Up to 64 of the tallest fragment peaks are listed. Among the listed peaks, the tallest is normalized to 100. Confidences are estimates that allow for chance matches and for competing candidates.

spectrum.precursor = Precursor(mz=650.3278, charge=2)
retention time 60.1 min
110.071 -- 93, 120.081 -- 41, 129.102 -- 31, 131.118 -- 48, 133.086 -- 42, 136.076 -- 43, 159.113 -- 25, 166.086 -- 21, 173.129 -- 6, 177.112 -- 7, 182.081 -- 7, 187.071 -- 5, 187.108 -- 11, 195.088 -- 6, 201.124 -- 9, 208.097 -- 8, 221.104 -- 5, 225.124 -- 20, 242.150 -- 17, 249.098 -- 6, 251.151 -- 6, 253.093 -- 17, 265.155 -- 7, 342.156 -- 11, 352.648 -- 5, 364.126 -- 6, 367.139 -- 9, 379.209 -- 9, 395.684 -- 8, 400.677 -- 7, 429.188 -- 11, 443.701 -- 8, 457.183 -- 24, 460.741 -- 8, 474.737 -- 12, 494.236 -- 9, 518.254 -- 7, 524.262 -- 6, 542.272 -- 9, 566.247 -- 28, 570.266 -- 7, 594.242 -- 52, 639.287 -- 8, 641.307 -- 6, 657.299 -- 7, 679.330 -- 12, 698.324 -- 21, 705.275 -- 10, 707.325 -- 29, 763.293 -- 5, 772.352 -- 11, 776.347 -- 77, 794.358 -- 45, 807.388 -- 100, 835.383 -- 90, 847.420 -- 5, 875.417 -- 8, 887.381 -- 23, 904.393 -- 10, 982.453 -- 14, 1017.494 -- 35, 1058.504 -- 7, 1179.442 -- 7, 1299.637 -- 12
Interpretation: LQHDFGHLSVF (prob. 99%)
Error: +0.2 ppm
Bond coverage: 9 of 10
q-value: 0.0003
Protein: Acyl-CoA (8-3)-desaturase (FADS1, O60427)
Peaks accounted for: 807.39 a7; 110.07 immonium H; 835.38 b7; 120.08 immonium F; 1017.49 b9-H2O; 457.18 internal-HDFG; 698.32 b6; 166.09 y1; 225.12 b2-NH3; 242.15 b2; 474.74 b8++; 342.16 internal-FGH; 494.24 b4; 379.21 b3; 265.16 y2; 1058.50 y9; 518.25 b9++; 641.31 b5

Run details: The sample originates from Homo sapiens. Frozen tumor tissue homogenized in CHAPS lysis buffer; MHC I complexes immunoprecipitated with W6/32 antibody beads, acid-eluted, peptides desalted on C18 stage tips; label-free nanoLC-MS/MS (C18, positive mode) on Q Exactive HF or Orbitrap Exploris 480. Sample conditions: material: lung tumor tissue; clinical group: non-small cell lung carcinoma; extract: MHC class I immunoprecipitation (W6/32), eluted peptides. The experiment did not involve protease digestion of the sample.